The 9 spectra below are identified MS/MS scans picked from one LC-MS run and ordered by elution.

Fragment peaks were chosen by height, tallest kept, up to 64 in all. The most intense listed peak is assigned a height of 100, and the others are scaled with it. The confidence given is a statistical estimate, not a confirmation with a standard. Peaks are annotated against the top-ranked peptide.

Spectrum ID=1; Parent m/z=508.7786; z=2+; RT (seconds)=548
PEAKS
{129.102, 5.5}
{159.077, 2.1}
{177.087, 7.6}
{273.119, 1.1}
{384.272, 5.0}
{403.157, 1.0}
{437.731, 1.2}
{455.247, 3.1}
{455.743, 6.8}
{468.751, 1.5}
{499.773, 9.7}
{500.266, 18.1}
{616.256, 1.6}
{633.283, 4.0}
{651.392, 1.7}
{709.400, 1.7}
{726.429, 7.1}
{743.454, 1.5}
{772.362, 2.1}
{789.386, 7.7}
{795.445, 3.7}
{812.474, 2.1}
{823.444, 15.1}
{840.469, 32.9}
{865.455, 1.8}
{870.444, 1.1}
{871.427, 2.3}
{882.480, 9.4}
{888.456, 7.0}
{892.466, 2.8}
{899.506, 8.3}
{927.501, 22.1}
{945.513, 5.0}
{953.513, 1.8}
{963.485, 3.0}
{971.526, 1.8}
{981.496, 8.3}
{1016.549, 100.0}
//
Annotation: 177.087 y2+; 633.283 y7+; 789.386 y8+; 888.456 y9+; 384.272 b3+; 726.429 b7+; 840.469 b8+; 927.501 b9+; 159.077 y2-H2O+; 273.119 y3-H2O+; 616.256 y7-NH3+; 772.362 y8-NH3+; 870.444 y9-H2O+; 871.427 y9-NH3+; 651.392 b6-H2O+; 709.400 b7-NH3+; 823.444 b8-NH3+; 455.247 b9-H2O++; 455.743 b9-NH3++; 812.474 a8+; 899.506 a9+; 499.773 p-H2O++; 500.266 p-NH3++; 1016.549 p+
Candidate sequences:
1. KVRPSTGNSA, 99%
Molecular formula: C41H73N15O15 | Error: +1.6 ppm | Bonds covered: 6 of 9 | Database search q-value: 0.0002 | Protein match: Anaphase-promoting complex subunit 7 (ANAPC7, Q9UJX3) | Species: Homo sapiens | Residues whose order the peaks leave open: P4-G7

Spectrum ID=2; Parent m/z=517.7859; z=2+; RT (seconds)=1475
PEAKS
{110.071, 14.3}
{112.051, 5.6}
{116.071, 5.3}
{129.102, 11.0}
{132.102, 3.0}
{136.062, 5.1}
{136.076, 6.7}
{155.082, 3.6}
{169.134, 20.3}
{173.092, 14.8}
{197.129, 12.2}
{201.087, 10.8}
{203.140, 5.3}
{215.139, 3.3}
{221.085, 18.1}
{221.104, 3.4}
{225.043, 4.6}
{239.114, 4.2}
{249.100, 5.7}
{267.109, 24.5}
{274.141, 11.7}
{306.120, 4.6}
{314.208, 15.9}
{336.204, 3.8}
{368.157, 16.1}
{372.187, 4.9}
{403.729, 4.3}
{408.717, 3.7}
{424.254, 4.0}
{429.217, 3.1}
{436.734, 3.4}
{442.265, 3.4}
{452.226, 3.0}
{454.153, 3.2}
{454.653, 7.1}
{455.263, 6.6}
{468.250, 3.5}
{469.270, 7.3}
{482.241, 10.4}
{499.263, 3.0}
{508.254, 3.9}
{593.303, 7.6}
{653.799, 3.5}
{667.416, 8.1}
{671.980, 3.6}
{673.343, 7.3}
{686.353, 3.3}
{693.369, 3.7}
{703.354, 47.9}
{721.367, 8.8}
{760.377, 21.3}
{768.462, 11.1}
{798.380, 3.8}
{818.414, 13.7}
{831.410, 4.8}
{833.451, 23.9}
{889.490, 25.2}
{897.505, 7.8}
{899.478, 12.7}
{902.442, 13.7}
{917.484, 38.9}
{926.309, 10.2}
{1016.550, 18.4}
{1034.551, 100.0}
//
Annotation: 314.208 y3+; 442.265 y4+; 667.416 y6+; 768.462 y7+; 897.505 y8+; 267.109 b2+; 368.157 b3+; 593.303 b5+; 721.367 b6+; 818.414 b7+; 917.484 b8+; 424.254 y4-H2O+; 249.100 b2-H2O+; 703.354 b6-H2O+; 899.478 b8-H2O+; 239.114 a2+; 693.369 a6+; 889.490 a8+; 455.263 int TPKQ; 110.071 imm. H
Candidate sequences:
1. HETPKQPVV, 99%
Molecular formula: C46H75N13O14 | Error: +1.5 ppm | Bonds covered: 7 of 8 | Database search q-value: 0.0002 | Protein match: WD repeat-containing protein 47 (WDR47, O94967) | Species: Homo sapiens | Residues whose order the peaks leave open: P4-K5

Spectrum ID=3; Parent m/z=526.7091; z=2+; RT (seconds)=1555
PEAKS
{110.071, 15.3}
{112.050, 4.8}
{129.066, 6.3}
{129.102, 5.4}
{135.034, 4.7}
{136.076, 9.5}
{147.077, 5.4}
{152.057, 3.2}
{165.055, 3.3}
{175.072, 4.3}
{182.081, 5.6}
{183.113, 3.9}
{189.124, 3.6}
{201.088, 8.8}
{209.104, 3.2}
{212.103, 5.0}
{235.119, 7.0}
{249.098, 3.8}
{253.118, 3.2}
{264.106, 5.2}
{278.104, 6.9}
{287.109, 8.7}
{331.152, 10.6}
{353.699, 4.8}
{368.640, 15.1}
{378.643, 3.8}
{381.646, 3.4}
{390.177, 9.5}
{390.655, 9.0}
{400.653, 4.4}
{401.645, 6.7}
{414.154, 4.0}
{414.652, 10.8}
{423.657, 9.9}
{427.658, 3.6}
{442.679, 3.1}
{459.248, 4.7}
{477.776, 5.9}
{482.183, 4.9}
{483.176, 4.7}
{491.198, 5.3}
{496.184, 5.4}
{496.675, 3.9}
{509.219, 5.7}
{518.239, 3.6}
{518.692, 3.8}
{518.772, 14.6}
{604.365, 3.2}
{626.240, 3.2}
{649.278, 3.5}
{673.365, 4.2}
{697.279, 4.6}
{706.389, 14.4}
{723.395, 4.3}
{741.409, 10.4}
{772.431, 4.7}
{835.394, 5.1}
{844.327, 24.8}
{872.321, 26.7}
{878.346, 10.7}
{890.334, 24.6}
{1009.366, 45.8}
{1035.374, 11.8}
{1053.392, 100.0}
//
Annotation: 182.081 y1+; 253.118 y2+; 390.177 y3+; 518.239 y4+; 649.278 y5+; 878.346 y7+; 175.072 b2+; 400.653 b7++; 427.658 b8-NH3++; 147.077 a2+; 110.071 imm. H; 136.076 imm. Y
Candidate sequences:
1. SSDNMQHAY, 90%
Molecular formula: C42H61N13O17S | Error: +0.7 ppm | Bonds covered: 6 of 8 | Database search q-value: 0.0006 | Protein match: 5-azacytidine-induced protein 2 (AZI2, Q9H6S1) | Species: Homo sapiens | Residues whose order the peaks leave open: D3-N4

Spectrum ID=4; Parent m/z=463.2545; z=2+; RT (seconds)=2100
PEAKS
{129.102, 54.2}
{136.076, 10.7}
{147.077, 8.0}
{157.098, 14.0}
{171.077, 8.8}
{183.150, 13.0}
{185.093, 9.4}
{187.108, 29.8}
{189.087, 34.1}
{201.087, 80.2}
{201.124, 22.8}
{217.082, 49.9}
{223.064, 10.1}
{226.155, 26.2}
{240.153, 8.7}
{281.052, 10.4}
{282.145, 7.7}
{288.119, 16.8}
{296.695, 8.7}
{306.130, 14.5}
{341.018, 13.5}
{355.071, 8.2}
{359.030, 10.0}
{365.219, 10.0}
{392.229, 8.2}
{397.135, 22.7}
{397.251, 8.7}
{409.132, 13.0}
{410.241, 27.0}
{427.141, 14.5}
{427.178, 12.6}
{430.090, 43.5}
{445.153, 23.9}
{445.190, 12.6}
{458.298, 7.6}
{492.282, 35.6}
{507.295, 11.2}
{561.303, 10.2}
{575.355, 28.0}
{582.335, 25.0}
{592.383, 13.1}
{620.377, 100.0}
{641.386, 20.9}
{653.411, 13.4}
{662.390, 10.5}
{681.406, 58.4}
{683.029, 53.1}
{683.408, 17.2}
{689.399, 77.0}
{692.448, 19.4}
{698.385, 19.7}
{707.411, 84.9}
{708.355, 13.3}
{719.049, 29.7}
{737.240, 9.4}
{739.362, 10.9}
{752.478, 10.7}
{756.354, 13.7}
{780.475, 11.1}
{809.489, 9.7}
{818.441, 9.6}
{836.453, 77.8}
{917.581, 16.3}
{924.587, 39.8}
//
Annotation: 306.130 y3+; 226.155 b2+; 410.241 b4+; 507.295 b5+; 620.377 b6+; 707.411 b7+; 836.453 b8+; 201.087 y2-H2O+; 288.119 y3-H2O+; 392.229 b4-H2O+; 689.399 b7-H2O+; 818.441 b8-H2O+; 592.383 a6+; 282.145 int PPS; 492.282 int PPSPI
Candidate sequences:
1. KPPSPISEA, 99%
Molecular formula: C41H68N10O14 | Error: +3.0 ppm | Bonds covered: 6 of 8 | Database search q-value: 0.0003 | Protein match: Stathmin-2 (STMN2, Q93045) | Species: Homo sapiens | Residues whose order the peaks leave open: K1-P2, P3-S4

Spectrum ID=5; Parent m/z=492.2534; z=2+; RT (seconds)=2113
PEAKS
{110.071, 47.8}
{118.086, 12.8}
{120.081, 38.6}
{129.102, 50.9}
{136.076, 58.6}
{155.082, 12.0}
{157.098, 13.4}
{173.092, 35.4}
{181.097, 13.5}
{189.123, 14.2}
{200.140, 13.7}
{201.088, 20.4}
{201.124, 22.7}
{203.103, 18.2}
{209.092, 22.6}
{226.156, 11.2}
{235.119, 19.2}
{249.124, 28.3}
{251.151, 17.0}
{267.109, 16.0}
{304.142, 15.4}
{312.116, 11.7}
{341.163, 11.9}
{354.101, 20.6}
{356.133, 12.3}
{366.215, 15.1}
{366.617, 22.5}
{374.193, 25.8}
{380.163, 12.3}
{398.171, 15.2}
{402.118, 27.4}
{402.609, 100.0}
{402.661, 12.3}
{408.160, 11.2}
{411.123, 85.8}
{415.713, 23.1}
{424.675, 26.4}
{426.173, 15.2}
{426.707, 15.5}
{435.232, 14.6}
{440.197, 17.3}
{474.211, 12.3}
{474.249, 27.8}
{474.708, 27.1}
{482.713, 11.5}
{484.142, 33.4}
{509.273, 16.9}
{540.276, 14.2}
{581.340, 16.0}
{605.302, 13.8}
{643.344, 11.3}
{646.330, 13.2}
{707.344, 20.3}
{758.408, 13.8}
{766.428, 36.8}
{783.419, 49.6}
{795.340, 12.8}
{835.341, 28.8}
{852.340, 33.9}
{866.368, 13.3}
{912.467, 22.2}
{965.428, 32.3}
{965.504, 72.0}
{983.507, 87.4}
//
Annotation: 366.215 y3+; 581.340 y5+; 783.419 y7+; 912.467 y8+; 201.088 b2+; 426.707 b8++; 251.151 y2-H2O+; 435.232 y4-H2O+; 173.092 a2+; 983.507 p+; 110.071 imm. H
Candidate sequences:
1. AEAMKSPHI, 90%
Molecular formula: C42H70N12O13S | Error: +1.7 ppm | Bonds covered: 5 of 8 | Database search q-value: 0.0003 | Protein match: Protein SERAC1 (SERAC1, Q96JX3) | Species: Homo sapiens | Residues whose order the peaks leave open: A3-M4, K5-S6, P7-H8

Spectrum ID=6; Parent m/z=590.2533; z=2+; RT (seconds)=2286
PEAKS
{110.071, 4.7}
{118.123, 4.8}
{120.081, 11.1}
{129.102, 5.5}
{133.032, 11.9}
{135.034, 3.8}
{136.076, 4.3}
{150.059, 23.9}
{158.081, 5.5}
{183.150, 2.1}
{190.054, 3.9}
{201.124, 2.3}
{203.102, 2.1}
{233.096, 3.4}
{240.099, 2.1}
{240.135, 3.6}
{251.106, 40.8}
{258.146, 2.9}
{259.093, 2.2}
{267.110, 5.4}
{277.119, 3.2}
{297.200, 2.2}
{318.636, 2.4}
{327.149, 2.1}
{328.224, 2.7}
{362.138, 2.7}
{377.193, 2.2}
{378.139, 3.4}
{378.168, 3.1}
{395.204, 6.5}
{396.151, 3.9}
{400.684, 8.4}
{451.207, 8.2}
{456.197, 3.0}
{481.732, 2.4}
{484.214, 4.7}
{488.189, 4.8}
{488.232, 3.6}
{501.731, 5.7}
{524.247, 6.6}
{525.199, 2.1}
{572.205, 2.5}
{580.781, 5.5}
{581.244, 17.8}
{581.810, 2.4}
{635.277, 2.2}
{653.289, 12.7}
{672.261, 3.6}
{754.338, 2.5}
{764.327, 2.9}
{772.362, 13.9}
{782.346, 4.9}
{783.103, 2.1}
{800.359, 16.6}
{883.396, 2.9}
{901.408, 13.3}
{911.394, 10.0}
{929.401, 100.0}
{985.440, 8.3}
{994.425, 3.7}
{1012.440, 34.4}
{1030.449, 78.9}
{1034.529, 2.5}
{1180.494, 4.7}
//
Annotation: 150.059 y1+; 251.106 y2+; 258.146 b2+; 395.204 b3+; 524.247 b4+; 653.289 b5+; 327.149 b5++; 800.359 b6+; 400.684 b6++; 929.401 b7+; 1030.449 b8+; 233.096 y2-H2O+; 362.138 y3-H2O+; 240.135 b2-H2O+; 377.193 b3-H2O+; 635.277 b5-H2O+; 318.636 b5-NH3++; 782.346 b6-H2O+; 911.394 b7-H2O+; 456.197 b7-H2O++; 1012.440 b8-H2O+; 772.362 a6+; 901.408 a7+; 581.244 p-H2O++; 259.093 int EE; 267.110 int EH; 277.119 int EF; 378.139 int EHE-H2O; 378.168 int FET; 396.151 int EHE; 525.199 int EHEE; 110.071 imm. H; 120.081 imm. F
Candidate sequences:
1. KEHEEFETM, 99%
Molecular formula: C50H74N12O19S | Error: +0.6 ppm | Bonds covered: 7 of 8 | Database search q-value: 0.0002 | Protein match: Adenylate cyclase type 7 (ADCY7, P51828) | Species: Homo sapiens | Residues whose order the peaks leave open: K1-E2

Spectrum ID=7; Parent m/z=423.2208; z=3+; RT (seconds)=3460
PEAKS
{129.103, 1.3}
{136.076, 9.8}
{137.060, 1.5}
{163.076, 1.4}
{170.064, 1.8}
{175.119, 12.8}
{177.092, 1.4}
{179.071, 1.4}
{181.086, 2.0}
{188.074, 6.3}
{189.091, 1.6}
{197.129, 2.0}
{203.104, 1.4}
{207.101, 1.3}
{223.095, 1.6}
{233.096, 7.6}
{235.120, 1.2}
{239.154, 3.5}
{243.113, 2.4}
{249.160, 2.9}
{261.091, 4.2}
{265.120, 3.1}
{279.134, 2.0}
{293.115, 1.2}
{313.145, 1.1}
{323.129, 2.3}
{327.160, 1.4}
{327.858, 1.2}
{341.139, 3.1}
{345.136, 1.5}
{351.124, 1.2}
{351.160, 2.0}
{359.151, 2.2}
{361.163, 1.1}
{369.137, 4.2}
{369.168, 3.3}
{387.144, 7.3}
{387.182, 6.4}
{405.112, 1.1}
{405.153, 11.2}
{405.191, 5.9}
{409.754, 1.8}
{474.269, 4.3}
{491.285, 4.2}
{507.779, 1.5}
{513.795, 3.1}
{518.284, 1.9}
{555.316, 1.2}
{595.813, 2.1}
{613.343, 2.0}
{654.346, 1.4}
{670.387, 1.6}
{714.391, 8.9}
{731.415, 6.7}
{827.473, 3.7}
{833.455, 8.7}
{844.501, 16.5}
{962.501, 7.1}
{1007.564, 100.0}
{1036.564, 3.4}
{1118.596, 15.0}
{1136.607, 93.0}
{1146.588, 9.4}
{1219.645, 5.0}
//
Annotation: 175.119 y1+; 474.269 y4+; 731.415 y6+; 844.501 y7+; 1007.564 y8+; 1136.607 y9+; 261.091 b2+; 613.343 y5-NH3+; 714.391 y6-NH3+; 827.473 y7-NH3+; 1118.596 y9-H2O+; 233.096 a2+; 265.120 int EY-CO; 293.115 int EY; 136.076 imm. Y
Candidate sequences:
1. MEYLTRAIDR, 99%
Molecular formula: C54H90N16O17S | Error: +1.2 ppm | Bonds covered: 6 of 9 | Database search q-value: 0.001 | Protein match: NXPE family member 4 (NXPE4, Q6UWF7) | Species: Homo sapiens | Residues whose order the peaks leave open: T5-R6, A7-D9

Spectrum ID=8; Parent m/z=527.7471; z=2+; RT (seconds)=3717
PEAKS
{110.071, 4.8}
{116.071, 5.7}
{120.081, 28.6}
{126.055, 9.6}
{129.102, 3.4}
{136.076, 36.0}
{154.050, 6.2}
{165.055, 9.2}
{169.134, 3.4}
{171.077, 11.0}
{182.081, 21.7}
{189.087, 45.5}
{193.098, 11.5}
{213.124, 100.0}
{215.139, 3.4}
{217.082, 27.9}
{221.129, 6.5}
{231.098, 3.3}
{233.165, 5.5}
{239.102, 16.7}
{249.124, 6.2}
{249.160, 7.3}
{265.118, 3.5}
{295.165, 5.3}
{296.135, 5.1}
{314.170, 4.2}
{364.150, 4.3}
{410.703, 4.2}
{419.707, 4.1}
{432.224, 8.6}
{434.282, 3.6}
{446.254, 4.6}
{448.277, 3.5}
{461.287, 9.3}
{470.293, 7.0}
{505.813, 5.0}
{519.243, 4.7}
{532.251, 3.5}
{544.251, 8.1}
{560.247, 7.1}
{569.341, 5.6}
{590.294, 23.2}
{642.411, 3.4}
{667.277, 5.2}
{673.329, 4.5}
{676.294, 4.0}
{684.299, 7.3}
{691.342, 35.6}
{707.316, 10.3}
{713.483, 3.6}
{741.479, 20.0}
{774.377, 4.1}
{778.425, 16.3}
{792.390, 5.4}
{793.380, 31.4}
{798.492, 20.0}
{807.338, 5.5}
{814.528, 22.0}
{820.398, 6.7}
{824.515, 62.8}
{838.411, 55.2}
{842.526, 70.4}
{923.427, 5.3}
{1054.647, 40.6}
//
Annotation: 295.165 y2+; 432.224 y3+; 590.294 y5+; 691.342 y6+; 838.411 y7+; 419.707 y7++; 217.082 b2+; 364.150 b3+; 673.329 y6-H2O+; 820.398 y7-H2O+; 410.703 y7-H2O++; 189.087 a2+; 296.135 int GTH; 110.071 imm. H; 120.081 imm. F; 136.076 imm. Y
Candidate sequences:
1. SEFTGTHYI, 99%
Molecular formula: C48H67N11O16 | Error: +2.8 ppm | Bonds covered: 5 of 8 | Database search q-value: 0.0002 | Protein match: F-box only protein 21 (FBXO21, O94952) | Species: Homo sapiens | Residues whose order the peaks leave open: S1-E2, G5-T6, Y8-I9

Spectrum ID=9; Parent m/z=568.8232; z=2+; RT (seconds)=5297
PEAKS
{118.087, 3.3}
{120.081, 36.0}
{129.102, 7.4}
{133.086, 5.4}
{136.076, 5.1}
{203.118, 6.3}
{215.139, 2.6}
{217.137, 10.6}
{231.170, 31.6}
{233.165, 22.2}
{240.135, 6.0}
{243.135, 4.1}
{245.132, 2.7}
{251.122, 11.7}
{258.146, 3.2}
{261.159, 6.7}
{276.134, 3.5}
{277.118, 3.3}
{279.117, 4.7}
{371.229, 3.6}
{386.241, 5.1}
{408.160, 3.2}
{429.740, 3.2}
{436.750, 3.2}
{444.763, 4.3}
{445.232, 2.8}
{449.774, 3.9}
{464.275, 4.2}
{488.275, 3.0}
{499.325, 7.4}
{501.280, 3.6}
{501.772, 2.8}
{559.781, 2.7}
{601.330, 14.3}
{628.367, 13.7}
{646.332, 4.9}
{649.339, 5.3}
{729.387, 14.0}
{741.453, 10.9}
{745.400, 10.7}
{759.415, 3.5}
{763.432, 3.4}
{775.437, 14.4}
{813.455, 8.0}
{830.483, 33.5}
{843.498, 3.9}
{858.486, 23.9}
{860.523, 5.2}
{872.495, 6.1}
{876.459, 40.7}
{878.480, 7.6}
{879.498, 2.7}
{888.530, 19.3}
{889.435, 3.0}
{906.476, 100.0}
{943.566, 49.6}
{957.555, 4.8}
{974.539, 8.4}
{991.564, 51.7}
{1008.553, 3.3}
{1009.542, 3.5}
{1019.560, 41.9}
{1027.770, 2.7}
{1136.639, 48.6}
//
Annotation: 118.087 y1+; 231.170 y2+; 879.498 y7+; 1008.553 y8+; 258.146 b2+; 386.241 b3+; 499.325 b4+; 628.367 b5+; 775.437 b6+; 906.476 b7+; 1019.560 b8+; 240.135 b2-H2O+; 445.232 b7-NH3++; 501.280 b8-H2O++; 501.772 b8-NH3++; 878.480 a7+; 991.564 a8+; 1136.639 p+; 371.229 int EKL; 408.160 int EFM; 120.081 imm. F
Candidate sequences:
1. KEKLEFMLV, 99%
Molecular formula: C53H89N11O14S | Error: +0.6 ppm | Bonds covered: 8 of 8 | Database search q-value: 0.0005 | Protein match: Fos-related antigen 2 (FOSL2, P15408) | Species: Homo sapiens | Residues whose order the peaks leave open: none

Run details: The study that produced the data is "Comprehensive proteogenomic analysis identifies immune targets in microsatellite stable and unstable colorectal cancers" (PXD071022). The sample comes from Homo sapiens. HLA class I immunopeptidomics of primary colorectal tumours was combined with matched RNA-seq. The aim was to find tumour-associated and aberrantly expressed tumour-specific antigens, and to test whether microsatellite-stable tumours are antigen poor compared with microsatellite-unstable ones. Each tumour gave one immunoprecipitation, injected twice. Conditions of this sample: material: primary tumor tissue (large intestine); clinical group: mucinous adenocarcinoma; extract: HLA class I peptides (W6/32 immunoprecipitation). No protease was used to prepare these peptides. For these measurements the instrument was Orbitrap Ascend.